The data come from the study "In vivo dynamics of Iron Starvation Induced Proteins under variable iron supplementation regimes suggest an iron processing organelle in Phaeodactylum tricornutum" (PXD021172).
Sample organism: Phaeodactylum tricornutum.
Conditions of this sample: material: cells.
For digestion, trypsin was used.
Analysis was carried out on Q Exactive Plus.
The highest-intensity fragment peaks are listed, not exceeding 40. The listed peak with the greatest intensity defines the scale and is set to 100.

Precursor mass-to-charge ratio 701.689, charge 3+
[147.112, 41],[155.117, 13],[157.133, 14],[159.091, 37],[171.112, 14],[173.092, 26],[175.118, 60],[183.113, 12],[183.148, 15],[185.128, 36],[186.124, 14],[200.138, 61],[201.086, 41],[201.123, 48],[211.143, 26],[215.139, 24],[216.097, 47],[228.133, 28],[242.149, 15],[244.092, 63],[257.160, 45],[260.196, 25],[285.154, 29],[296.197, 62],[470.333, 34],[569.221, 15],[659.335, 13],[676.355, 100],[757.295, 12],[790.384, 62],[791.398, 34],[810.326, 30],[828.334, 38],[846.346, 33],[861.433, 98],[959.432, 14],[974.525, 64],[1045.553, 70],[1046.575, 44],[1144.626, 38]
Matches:
  EAAEDASTAIVALANPWAFR 90%
Modified residues: none
Formula: C94H143N25O30
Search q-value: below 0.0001
Protein match: TOG domain-containing protein (PHATRDRAFT_44942, B7FW69)
Residues whose order the peaks leave open: E1-A2, A3-A9, A14-N15, P16-F19
Identified fragments: 157.133 [internal AI-CO]; 159.091 [imm. W]; 171.112 [internal VA]; 173.092 [a2]; 175.118 [y1]; 185.128 [internal AI]; 201.086 [b2]; 569.221 [b6-H2O]; 659.335 [y5-NH3]; 676.355 [y5]; 757.295 [b8-H2O]; 828.334 [b9-H2O]; 846.346 [b9]; 861.433 [y7]; 959.432 [b10]; 974.525 [y8]; 1045.553 [y9]; 1144.626 [y10]